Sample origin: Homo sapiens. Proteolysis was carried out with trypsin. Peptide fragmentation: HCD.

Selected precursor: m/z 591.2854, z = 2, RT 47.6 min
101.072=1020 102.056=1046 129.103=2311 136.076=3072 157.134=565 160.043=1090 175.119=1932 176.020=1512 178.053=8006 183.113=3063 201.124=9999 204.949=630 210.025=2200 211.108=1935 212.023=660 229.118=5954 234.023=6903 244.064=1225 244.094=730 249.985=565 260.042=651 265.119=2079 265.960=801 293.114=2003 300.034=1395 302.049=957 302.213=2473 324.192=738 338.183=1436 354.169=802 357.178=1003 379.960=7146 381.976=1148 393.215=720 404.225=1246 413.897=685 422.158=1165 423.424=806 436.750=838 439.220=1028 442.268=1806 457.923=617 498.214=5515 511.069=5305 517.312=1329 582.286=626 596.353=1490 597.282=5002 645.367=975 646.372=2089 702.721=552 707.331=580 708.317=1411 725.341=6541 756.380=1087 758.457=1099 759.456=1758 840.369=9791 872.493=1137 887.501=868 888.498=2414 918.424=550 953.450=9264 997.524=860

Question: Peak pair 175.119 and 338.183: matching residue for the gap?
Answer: A gap of 163.064 fits tyrosine (Y), residue mass 163.063.

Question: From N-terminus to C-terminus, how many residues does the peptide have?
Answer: Residues: 9.

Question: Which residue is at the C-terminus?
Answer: That is arginine (R).

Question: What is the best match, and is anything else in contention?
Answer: {"EVLDQVC(cam)YR": 0.99}

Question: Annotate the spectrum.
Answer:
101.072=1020[Q immonium] 102.056=1046[a1] 129.103=2311[n/a] 136.076=3072[Y immonium] 157.134=565[n/a] 160.043=1090[n/a] 175.119=1932[y1] 176.020=1512[n/a] 178.053=8006[n/a] 183.113=3063[n/a] 201.124=9999[a2] 204.949=630[n/a] 210.025=2200[n/a] 211.108=1935[b2-H2O] 212.023=660[n/a] 229.118=5954[b2] 234.023=6903[n/a] 244.064=1225[n/a] 244.094=730[int. DQ] 249.985=565[n/a] 260.042=651[n/a] 265.119=2079[n/a] 265.960=801[n/a] 293.114=2003[n/a] 300.034=1395[n/a] 302.049=957[n/a] 302.213=2473[n/a] 324.192=738[b3-H2O] 338.183=1436[y2] 354.169=802[n/a] 357.178=1003[int. LDQ] 379.960=7146[n/a] 381.976=1148[n/a] 393.215=720[n/a] 404.225=1246[n/a] 413.897=685[n/a] 422.158=1165[n/a] 423.424=806[n/a] 436.750=838[n/a] 439.220=1028[b4-H2O] 442.268=1806[n/a] 457.923=617[n/a] 498.214=5515[y3] 511.069=5305[n/a] 517.312=1329[n/a] 582.286=626[precursor-H2O 2+] 596.353=1490[n/a] 597.282=5002[y4] 645.367=975[n/a] 646.372=2089[n/a] 702.721=552[n/a] 707.331=580[n/a] 708.317=1411[y5-NH3] 725.341=6541[y5] 756.380=1087[n/a] 758.457=1099[n/a] 759.456=1758[n/a] 840.369=9791[y6] 872.493=1137[n/a] 887.501=868[n/a] 888.498=2414[n/a] 918.424=550[n/a] 953.450=9264[y7] 997.524=860[n/a]
Probably co-isolated: YEELQITAGR (2+, m/z 590.31): 293.114 = b2 | 404.225 = y4 | 422.158 = b3 | 517.312 = y5 | 645.367 = y6 | 758.457 = y7 | 887.501 = y8